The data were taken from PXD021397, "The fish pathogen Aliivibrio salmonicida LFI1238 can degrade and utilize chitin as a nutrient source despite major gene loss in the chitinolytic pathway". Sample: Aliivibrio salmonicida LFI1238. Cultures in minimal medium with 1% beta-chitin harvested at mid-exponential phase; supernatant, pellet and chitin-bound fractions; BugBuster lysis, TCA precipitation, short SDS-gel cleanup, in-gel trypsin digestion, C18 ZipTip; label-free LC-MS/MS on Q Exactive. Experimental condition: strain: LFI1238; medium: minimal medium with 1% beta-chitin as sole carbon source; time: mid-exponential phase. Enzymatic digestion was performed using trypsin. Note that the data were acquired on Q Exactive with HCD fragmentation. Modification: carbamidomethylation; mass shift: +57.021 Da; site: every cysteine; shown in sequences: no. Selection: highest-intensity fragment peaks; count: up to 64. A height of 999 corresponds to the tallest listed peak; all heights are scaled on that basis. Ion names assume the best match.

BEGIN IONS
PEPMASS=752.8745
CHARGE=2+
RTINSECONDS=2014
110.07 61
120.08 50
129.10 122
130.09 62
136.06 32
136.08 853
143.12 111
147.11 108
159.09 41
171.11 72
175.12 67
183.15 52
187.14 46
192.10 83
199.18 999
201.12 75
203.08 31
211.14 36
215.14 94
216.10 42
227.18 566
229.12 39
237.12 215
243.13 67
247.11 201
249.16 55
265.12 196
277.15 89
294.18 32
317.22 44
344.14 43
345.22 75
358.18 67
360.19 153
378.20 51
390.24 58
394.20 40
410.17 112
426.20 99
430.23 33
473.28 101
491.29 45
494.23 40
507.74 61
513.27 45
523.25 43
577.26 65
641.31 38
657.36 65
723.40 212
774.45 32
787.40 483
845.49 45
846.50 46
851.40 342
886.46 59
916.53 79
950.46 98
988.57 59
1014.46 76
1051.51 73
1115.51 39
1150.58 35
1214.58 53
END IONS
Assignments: 147.11 [y1 +K]; 494.23 [y4 +M(ox)AE]; 851.40 [y7 +PLM(ox)]; 426.20 [y7++]; 1014.46 [y8 +Y]; 507.74 [y8++]; 1115.51 [y9 +T]; 227.18 [b2 +LI]; 390.24 [b3 +Y]; 491.29 [b4 +T]; 129.10 [y1-H2O]; 130.09 [y1-NH3]; 430.23 [y4-CH4SO]; 577.26 [y5-CH4SO]; 787.40 [y7-CH4SO]; 394.20 [y7-CH4SO++]; 950.46 [y8-CH4SO]; 1051.51 [y9-CH4SO]; 1214.58 [y10-CH4SO]; 473.28 [b4-H2O]; 199.18 [a2]; 183.15 [PL-CO internal]; 211.14 [PL internal]; 237.12 [YT-CO internal]; 247.11 [YT-H2O internal]; 249.16 [IY-CO internal]; 265.12 [YT internal]; 277.15 [IY internal]; 358.18 [PLM(ox) internal]; 360.19 [IYT-H2O internal]; 378.20 [IYT internal]; 136.08 [imm Y]
Hits:
* LIYTYPLM(ox)M(ox)AEK (99%)
Chemical formula: C69H109N13O20S2
Cleavages seen: 6 of 11
Protein match: Putative outer membrane protein (VSAL_I0165, B6EPC2)
Residues: 149-160
Measured neutral mass: 1503.734 Da